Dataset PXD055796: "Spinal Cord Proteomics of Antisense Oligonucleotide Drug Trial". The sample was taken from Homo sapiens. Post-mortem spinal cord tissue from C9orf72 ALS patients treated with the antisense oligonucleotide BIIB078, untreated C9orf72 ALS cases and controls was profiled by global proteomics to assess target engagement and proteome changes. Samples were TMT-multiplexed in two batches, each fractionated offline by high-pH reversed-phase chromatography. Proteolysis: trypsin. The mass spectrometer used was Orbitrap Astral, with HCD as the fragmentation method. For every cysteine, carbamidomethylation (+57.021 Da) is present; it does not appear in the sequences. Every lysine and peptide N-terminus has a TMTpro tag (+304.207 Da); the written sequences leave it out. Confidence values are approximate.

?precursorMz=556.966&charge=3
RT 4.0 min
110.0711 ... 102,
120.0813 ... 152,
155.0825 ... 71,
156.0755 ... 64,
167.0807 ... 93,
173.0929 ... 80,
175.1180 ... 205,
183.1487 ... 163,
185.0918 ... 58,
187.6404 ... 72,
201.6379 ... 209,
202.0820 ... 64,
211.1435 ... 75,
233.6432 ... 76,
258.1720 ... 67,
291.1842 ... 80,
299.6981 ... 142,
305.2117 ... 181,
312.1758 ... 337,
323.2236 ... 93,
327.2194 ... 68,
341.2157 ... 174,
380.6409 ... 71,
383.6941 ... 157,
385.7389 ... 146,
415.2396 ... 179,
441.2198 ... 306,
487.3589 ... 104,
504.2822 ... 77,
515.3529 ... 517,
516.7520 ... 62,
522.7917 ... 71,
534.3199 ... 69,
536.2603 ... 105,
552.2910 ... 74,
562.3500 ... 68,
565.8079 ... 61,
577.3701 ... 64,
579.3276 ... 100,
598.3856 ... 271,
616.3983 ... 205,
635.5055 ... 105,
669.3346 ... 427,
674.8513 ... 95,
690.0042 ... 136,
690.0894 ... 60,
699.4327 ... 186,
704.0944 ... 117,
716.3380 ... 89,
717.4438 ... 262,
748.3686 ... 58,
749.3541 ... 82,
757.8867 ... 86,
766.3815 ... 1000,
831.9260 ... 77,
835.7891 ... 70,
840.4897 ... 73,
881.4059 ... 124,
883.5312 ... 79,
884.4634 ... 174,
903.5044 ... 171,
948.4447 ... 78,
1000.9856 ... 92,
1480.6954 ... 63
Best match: PLTTADPIDEHR
Reliability: 99%
Also possible: none found
PTMs: only the fixed ones; Chemical formula: C66[13C]7H118N18[15N]2O24; Share of listed intensity explained: 56%; Bonds covered: 9 of 11; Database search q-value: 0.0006; Taxon: Homo sapiens
Fragment matches: 175.1180 is y1, 312.1758 is y2, 441.2198 is y3, 669.3346 is y5, 766.3815 is y6, 383.6941 is y6 2+, 881.4059 is y7, 515.3529 is b2, 616.3983 is b3, 717.4438 is b4, 903.5044 is b6, 748.3686 is y6-H2O, 749.3541 is y6-NH3, 598.3856 is b3-H2O, 699.4327 is b4-H2O, 487.3589 is a2, 155.0825 is TA-H2O internal, 173.0929 is TA internal, 183.1487 is PI-CO internal, 211.1435 is PI internal, 110.0711 is H immonium, 305.2117 is cleaved tag